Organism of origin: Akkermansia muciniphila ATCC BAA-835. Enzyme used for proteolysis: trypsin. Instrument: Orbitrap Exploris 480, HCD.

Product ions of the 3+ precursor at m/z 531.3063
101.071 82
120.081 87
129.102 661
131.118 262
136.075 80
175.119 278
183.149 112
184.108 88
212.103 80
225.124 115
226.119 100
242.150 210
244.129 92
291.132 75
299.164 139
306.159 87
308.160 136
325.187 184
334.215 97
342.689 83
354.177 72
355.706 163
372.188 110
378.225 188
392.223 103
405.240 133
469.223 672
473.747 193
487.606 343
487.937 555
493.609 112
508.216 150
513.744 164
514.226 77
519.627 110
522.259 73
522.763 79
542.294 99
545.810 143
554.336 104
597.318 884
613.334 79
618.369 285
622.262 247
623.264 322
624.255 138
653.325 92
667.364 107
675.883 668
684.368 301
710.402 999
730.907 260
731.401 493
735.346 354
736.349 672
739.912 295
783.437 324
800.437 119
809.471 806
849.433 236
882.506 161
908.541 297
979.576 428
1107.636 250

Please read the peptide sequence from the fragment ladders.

Since the precursor at m/z 531.3063 has charge 3+, its neutral mass is 1590.897 Da.

y series read C-terminus first; origin at water plus a proton (19.018):
y1 175.119: +156.101 = R
y2 306.159: +131.040 = M
y3 469.223: +163.064 = Y
y4 597.318: +128.095 = K
y5 710.402: +113.084 = L/I
y6 809.471: +99.069 = V
y7 908.541: +99.070 = V
y8 979.576: +71.035 = A
y9 1107.636: +128.060 = Q
Gap between the last y ion and the whole peptide (MH+): 484.27 = a stretch that the mass alone does not identify

With a proton (1.007) as the starting point, the b ladder from the N-terminus reads:
b2 242.150: +241.143 = a gap that may be L/I + Q (this step gives no order)
b(n) 613.334: +371.184 = a stretch that the mass alone does not identify
b(n) 684.368: +71.034 = A
b(n) 783.437: +99.069 = V
b(n) 882.506: +99.069 = V

Between the cleavages of b 242.150 and y 1107.636, by the precursor mass: 243.13 = a gap that may be D + K, or R + S (this step gives no order)

Partial sequence: {241.143}{243.13}QAVVLKYMR. Each L may be isoleucine.

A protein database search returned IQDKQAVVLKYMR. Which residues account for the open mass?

241.143 Da is IQ, whose residues add up to 241.143.
243.13 Da is DK, whose residues add up to 243.122.
Calculated mass 1590.892 Da; observed 1590.897 Da.

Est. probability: 99%
Identified fragments: immonium Q = 101.07; immonium Y = 136.08; y1 = 175.12; b2-17 = 225.12; b2 = 242.15; int DK = 244.13; y4^2 = 299.16; y2 = 306.16; b6^2 = 342.69; y5^2 = 355.71; int QDK = 372.19; b7^2 = 392.22; y6^2 = 405.24; y3 = 469.22; y12^3 = 493.61; y9-17^2 = 545.81; y4 = 597.32; b5 = 613.33; y10^2 = 618.37; y11-17^2 = 667.36; y11^2 = 675.88; b6 = 684.37; y5 = 710.40; y12-18^2 = 730.91; y12-17^2 = 731.40; y12^2 = 739.91; b7 = 783.44; y6 = 809.47; b8 = 882.51; y7 = 908.54; y8 = 979.58; y9 = 1107.64
Apparently also in the isolation window: NPILNSMDR [z=2] - b2 = 212.10; b3 = 325.19; y4 = 508.22; y5 = 622.26; y6 = 735.35